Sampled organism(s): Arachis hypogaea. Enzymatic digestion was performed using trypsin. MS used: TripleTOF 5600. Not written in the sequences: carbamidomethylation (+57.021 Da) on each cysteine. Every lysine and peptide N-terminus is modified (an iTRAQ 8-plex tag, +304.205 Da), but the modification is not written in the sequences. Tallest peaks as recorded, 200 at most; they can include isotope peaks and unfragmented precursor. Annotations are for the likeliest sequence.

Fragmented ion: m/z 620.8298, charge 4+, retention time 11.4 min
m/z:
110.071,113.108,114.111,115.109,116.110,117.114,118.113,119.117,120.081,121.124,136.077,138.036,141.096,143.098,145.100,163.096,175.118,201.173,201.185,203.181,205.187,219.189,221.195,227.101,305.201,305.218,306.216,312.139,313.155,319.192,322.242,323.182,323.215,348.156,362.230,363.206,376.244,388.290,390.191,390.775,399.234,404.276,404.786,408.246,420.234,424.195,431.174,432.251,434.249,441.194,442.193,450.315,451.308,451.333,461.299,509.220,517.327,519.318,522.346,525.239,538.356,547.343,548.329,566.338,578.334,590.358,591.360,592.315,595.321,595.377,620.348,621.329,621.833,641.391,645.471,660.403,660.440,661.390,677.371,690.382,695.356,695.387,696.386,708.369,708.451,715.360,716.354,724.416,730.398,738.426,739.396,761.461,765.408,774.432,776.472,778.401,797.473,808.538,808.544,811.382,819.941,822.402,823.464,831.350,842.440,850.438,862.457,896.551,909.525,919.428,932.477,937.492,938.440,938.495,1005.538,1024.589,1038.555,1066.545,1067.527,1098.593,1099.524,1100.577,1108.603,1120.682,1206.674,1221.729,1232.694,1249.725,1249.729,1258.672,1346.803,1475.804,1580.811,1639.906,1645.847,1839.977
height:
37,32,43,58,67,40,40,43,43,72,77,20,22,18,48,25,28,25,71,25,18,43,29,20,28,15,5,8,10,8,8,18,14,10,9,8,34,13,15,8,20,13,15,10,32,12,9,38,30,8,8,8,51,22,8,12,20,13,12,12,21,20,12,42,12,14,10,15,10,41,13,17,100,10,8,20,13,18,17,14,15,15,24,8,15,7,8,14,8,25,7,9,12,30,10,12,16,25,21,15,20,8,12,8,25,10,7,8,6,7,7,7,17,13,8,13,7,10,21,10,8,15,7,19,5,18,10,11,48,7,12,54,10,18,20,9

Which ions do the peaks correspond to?
m/z 451.308: y1
m/z 566.338: y2
m/z 695.387: y3
m/z 842.440: y4
m/z 1005.538: y5
m/z 376.244: b1
m/z 808.544: b2
m/z 404.786: b2(2+)
m/z 517.327: b4(2+)
m/z 1120.682: b5
m/z 1249.729: b6
m/z 1346.803: b7
m/z 1475.804: b8
m/z 738.426: b8(2+)
m/z 819.941: b9(2+)
m/z 548.329: y2-H2O
m/z 677.371: y3-H2O
m/z 1232.694: b6-NH3
m/z 1221.729: a6
m/z 442.193: PQSE internal
m/z 136.077: immonium Y
m/z 113.108: reporter ion
m/z 114.111: reporter ion
m/z 115.109: reporter ion
m/z 116.110: reporter ion
m/z 117.114: reporter ion
m/z 118.113: reporter ion
m/z 119.117: reporter ion

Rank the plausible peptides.
AKPQSEPEYFEDK
Conf.: high
Other candidates: none

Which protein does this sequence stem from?
Protein HEAT INTOLERANT 4-like (Ahy_B03g063484, A0A444ZXA3), residues 28 to 40 (other genes whose proteins hold it: 1).

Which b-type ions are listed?
b1, b2, b4, b5, b6, b7, b8 and b9.